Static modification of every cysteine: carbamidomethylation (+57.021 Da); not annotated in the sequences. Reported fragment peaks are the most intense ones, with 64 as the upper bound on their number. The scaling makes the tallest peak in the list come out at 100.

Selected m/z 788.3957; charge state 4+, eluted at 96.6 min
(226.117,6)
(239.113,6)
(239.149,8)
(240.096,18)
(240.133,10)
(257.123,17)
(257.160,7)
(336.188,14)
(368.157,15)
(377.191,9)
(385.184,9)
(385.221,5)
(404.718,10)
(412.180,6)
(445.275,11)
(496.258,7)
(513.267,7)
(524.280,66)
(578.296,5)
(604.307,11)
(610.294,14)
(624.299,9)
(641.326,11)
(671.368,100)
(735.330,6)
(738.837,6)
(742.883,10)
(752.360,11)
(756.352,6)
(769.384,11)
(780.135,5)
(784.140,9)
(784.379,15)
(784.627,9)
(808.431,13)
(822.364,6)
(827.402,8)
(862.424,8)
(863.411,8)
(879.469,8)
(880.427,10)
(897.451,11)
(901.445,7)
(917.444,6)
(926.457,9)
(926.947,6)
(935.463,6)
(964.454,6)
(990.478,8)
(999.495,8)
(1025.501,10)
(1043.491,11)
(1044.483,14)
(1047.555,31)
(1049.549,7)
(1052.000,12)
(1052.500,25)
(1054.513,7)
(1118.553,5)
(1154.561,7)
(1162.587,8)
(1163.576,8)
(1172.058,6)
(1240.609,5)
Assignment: KQQQQQQQQQQ[Deamidated]QQGHKDPAAHPEGQLK - 30%; alternatively KQQQQQQQQQQQQ[Deamidated]GHKDPAAHPEGQLK - 25%; alternatively KQQQQQQQQQQQ[Deamidated]QGHKDPAAHPEGQLK - 25%; alternatively KQQQQQQQQQQQQGHKDPAAHPEGQLK at M+1 - 5%
Observed mass: 3149.554 Da
Marked peaks (top candidate): b2-H2O (239.15), b2-NH3 (240.13), QQ internal (257.12), b2 (257.16), y6²⁺ (336.19), PAAH internal (377.19), QQQ internal (385.18), b3 (385.22), y7²⁺ (404.72), PEGQ internal (412.18), y4 (445.28), b4-NH3 (496.26), b8²⁺ (513.27), y10²⁺ (524.28), b5-NH3 (624.30), b5 (641.33), y6 (671.37), y14²⁺ (742.88), b6-NH3 (752.36), b6 (769.38), parent-NH3⁴⁺ (784.14), y7 (808.43), b21³⁺ (827.40), b14²⁺ (862.42), y8 (879.47), b7-NH3 (880.43), b7 (897.45), y17-H2O²⁺ (926.46), y17-NH3²⁺ (926.95), y17²⁺ (935.46), b25³⁺ (964.45), y18-H2O²⁺ (990.48), y18²⁺ (999.50), b8 (1025.50), b17-H2O²⁺ (1043.49), y10 (1047.56), b17²⁺ (1052.50), y19-H2O²⁺ (1054.51), y20-H2O²⁺ (1118.55), y11 (1162.59), b20²⁺ (1172.06), b21²⁺ (1240.61)

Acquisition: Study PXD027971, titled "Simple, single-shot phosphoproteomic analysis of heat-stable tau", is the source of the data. Species listed for the study: Macaca mulatta and Rattus norvegicus. The sample: material: dorsolateral prefrontal cortex; time: 28.6 years of age; age group: aged; extract: heat-stable fraction, TiO2 phosphopeptide enrichment. Cleaved with trypsin. The data come from Q Exactive.